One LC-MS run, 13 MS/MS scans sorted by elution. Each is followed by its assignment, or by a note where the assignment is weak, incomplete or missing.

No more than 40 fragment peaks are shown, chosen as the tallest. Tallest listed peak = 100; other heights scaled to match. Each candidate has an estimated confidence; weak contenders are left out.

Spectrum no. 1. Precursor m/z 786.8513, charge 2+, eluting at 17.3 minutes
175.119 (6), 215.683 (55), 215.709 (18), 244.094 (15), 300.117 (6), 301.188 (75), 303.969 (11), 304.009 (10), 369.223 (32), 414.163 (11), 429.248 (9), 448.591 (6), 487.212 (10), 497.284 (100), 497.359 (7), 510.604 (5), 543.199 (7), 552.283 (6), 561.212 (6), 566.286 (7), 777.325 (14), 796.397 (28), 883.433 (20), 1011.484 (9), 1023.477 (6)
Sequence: DQSTEQSPSDPPQR as its M+1 isotope - 0.90
Modifications: none
Taxon: Bos taurus
Marked peaks:
175.119 y1+
244.094 b2+
300.117 internal PSD
414.163 b4-H2O+
497.284 y4+
543.199 b5-H2O+
561.212 b5+
796.397 y7+
883.433 y8+
1011.484 y9+

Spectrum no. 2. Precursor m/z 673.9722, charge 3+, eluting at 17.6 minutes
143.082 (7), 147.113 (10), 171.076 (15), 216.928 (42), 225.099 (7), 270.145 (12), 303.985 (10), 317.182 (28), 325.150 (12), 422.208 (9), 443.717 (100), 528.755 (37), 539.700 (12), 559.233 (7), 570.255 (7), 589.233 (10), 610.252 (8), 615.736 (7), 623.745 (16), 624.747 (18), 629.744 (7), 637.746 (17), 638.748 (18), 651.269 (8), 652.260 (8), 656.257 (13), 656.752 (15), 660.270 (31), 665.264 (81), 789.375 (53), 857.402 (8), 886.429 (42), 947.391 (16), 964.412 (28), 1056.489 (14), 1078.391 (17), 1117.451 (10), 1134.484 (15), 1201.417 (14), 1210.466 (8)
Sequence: GPP(ox)GPP(ox)GSNGNP(ox)GPP(ox)GSSGAP(ox)GK - 0.20; alternatively GP(ox)PGPP(ox)GSNGNP(ox)GPP(ox)GSSGAP(ox)GK - 0.15
Too few site-determining ions to place the modification firmly.
Marked peaks for the first candidate:
143.082 internal P(ox)G-CO
147.113 y1+
171.076 internal P(ox)G
317.182 y3+
325.150 b4+
422.208 b5+
443.717 y10++
528.755 y12++
789.375 y9+
886.429 y10+
947.391 b11-NH3+
964.412 b11+
1056.489 y12+
1117.451 b13-NH3+
1134.484 b13+

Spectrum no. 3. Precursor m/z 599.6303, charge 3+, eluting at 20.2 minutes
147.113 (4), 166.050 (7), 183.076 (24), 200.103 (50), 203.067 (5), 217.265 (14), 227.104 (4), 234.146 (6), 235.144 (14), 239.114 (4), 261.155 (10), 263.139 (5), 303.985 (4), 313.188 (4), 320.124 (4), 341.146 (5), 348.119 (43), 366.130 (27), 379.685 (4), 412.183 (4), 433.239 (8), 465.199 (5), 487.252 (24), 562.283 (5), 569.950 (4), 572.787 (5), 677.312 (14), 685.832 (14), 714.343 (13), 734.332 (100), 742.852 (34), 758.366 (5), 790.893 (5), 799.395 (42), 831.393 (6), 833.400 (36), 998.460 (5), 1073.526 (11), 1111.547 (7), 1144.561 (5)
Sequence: AQLGGPEAGK(cam)SEQPENK - 0.70
Marked peaks:
147.113 y1+
183.076 b2-NH3+
200.103 b2+
227.104 internal PE
261.155 y2+
313.188 b3+
341.146 internal PEN
487.252 y4+
572.787 y10++
677.312 y12-NH3++
685.832 y12++
714.343 y13++
742.852 y14++
799.395 y15++
831.393 y7+
1073.526 y9+
1144.561 y10+

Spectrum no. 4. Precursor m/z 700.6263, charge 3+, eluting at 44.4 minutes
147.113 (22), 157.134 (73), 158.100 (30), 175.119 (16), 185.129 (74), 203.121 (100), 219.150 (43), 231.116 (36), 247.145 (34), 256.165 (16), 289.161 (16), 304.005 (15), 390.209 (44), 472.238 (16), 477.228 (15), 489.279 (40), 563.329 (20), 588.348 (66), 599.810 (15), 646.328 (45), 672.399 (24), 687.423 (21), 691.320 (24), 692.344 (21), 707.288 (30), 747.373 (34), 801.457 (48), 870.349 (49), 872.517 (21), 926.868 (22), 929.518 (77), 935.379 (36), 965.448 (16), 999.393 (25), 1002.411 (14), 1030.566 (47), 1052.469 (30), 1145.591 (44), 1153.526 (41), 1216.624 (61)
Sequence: MVNN(deam)GHSFNVEYDDSQDK - 0.60; alternatively MVNNGHSFN(deam)VEYDDSQDK - 0.15; alternatively MVN(deam)NGHSFNVEYDDSQDK - 0.10
Too few site-determining ions to place the modification firmly.
Taxon: Bos taurus
Marked peaks for the first candidate:
147.113 y1+
203.121 a2+
231.116 b2+
477.228 y4+
707.288 y6+
870.349 y7+
926.868 y16-NH3++
935.379 y16++
999.393 y8+
1002.411 b9+

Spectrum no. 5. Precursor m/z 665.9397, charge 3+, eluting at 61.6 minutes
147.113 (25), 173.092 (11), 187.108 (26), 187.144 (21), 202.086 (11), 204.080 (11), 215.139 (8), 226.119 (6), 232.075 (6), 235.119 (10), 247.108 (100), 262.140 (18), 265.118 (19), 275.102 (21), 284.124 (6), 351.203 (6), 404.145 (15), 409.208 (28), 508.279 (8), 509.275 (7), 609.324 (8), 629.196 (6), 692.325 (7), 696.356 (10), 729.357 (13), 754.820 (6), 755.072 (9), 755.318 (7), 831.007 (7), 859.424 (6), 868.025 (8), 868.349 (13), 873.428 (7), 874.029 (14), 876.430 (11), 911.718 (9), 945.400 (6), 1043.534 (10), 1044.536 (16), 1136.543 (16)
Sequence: C(cam)AC(cam)SN(deam)HEPYFGYSGAFK - 0.80
Marked peaks:
147.113 y1+
204.080 a2+
232.075 b2+
509.275 y5+
729.357 y7+
876.430 y8+
1136.543 y10+

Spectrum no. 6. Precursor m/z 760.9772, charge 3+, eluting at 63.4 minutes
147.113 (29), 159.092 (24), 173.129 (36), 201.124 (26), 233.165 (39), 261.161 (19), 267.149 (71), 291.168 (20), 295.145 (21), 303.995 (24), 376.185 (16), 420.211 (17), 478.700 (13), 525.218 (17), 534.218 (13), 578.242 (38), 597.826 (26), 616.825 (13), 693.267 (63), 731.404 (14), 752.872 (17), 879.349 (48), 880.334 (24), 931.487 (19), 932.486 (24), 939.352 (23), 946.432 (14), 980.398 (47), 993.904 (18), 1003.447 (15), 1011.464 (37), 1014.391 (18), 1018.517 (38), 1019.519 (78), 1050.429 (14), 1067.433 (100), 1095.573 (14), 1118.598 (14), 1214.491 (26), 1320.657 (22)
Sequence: FFTSHN(deam)GM(ox)QFSTWDSDNDK - 0.90
Modifications: deamidation on N6 and oxidation on M8
Taxon: Bos taurus
Marked peaks:
147.113 y1+
159.092 imm. W
267.149 a2+
295.145 b2+
376.185 y3+
525.218 b9-H2O++
534.218 b9++
578.242 y5+
693.267 y6+
879.349 y7+
980.398 y8+
993.904 y17++
1067.433 b9+
1214.491 b10+

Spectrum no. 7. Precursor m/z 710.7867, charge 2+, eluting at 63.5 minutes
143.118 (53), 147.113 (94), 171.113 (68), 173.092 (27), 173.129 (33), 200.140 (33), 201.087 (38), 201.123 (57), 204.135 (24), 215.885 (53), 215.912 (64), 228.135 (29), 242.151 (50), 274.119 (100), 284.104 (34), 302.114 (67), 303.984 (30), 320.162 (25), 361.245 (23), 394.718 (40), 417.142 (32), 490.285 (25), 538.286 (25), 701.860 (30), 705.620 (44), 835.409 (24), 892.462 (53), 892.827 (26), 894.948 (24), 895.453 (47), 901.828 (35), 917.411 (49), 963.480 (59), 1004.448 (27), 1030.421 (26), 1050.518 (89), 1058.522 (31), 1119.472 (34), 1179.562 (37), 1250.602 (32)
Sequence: DWDSPYSHDLDA - 0.70
Marked peaks:
274.119 a2+
284.104 b2-H2O+
302.114 b2+
417.142 b3+
917.411 y8+
1004.448 y9+
1119.472 y10+

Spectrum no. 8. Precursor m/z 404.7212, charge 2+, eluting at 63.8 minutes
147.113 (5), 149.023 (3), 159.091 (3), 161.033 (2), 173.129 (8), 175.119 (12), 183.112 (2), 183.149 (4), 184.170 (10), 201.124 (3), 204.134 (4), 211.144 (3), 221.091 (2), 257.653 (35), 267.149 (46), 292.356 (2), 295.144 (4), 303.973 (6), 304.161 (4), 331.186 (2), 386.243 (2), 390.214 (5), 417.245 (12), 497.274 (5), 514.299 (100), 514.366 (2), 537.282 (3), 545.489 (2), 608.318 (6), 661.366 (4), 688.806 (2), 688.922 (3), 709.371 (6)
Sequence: VTAFWGK - 0.90
Modifications: none
Taxon: Bos taurus
Marked peaks:
147.113 y1+
159.091 imm. W
173.129 a2+
183.112 b2-H2O+
201.124 b2+
204.134 y2+
390.214 y3+
537.282 y4+
608.318 y5+
709.371 y6+

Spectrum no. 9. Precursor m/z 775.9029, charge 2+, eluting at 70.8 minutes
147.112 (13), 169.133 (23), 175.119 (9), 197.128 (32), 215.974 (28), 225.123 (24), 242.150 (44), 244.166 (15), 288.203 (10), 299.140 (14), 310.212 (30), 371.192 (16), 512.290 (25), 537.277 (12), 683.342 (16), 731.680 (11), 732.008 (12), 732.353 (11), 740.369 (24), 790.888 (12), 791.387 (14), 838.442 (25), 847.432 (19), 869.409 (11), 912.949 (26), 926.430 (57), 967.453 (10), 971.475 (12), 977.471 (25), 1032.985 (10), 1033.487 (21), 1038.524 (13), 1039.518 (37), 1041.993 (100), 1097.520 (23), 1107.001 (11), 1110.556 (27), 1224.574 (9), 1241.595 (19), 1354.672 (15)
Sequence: PVLMALGEGPGAEGPR - 0.99
Modifications: none
Taxon: Bos taurus
Marked peaks:
169.133 a2+
175.119 y1+
197.128 b2+
242.150 internal ALG
310.212 b3+
371.192 internal ALGE
512.290 b5+
683.342 y7+
740.369 y8+
869.409 y9+
926.430 y10+
1039.518 y11+
1110.556 y12+
1224.574 y13-NH3+
1241.595 y13+
1354.672 y14+

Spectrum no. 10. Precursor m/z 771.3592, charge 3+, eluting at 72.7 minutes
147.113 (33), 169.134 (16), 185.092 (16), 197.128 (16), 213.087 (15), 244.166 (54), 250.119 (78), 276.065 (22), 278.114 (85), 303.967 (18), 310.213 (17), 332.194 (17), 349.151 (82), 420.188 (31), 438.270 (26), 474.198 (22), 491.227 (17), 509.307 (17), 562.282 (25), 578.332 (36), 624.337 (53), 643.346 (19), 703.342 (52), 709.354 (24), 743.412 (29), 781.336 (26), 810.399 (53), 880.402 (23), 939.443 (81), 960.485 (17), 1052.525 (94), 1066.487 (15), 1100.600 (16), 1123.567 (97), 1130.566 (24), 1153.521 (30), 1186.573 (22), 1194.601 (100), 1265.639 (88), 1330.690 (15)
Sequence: ELRFEVGEGESM(ox)DLPC(cam)GLEK as its M+1 isotope - 0.55
Marked peaks:
147.113 y1+
703.342 y6+
960.485 b8+

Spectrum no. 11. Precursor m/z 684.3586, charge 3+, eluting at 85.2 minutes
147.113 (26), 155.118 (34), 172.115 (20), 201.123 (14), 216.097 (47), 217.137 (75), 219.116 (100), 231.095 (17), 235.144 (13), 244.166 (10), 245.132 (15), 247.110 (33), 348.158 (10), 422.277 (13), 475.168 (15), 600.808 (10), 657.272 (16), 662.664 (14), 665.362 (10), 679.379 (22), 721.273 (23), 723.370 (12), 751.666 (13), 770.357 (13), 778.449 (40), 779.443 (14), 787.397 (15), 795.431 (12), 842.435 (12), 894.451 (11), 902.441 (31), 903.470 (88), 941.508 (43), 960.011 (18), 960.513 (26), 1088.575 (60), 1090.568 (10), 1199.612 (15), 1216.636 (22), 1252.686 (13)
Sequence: MLSESLHHGLDDIQTLIK as its M+1 isotope - 0.80
Marked peaks:
147.113 y1+
217.137 a2+
245.132 b2+
795.431 y14++
903.470 y16++
960.011 y17++
960.513 y17++ isotope
1252.686 y11+

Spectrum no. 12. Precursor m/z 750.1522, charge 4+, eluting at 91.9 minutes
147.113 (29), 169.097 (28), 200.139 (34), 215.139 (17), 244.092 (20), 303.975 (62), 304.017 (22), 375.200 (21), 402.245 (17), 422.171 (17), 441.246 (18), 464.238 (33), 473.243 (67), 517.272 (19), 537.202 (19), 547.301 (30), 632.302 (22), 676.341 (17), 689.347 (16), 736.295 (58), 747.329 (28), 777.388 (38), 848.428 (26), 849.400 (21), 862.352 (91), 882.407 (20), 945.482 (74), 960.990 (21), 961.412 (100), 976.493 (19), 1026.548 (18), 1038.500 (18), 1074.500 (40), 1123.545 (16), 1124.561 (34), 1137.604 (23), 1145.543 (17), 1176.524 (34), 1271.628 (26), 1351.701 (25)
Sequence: DVAPRQEIEVTLGKDTVSLPATEMALGR as its M+1 isotope - 0.90
Modifications: none
Taxon: Bos taurus
Marked peaks:
464.238 y9-H2O++
473.243 y9++
547.301 y5+
676.341 y6+
777.388 y7+
848.428 y8+
945.482 y9+
960.990 b18-H2O++
1026.548 b19++
1351.701 b12+

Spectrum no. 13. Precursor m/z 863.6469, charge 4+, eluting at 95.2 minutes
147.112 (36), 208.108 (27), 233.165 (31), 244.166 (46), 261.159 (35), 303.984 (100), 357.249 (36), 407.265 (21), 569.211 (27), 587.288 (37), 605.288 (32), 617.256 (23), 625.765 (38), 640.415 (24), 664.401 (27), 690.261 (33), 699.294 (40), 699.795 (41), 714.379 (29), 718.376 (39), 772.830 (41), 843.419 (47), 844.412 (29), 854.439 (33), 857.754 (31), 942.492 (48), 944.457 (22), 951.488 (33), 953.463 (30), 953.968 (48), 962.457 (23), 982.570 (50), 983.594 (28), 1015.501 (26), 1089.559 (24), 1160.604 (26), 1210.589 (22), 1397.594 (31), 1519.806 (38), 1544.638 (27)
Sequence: MHHDDGLEDSLFFPSGTTNTSAFVEQNDPLK as its M+2 isotope - 0.90
Modifications: none
Taxon: Bos taurus
Marked peaks:
147.112 y1+
357.249 y3+
569.211 b10++
625.765 b11++
699.294 b12++
699.795 b12++ isotope
714.379 y6+
772.830 b13++
843.419 y7+
942.492 y8+
944.457 y18-H2O++
953.463 y18++
953.968 y18++ isotope
1089.559 y9+
1160.604 y10+
1397.594 b12+
1544.638 b13+

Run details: Biological source: Bos taurus. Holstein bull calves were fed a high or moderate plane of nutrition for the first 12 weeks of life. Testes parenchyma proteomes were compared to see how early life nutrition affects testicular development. Conditions of this sample: material: testes parenchyma. Protease used: trypsin. MS instrument: Q Exactive | fragmentation: HCD.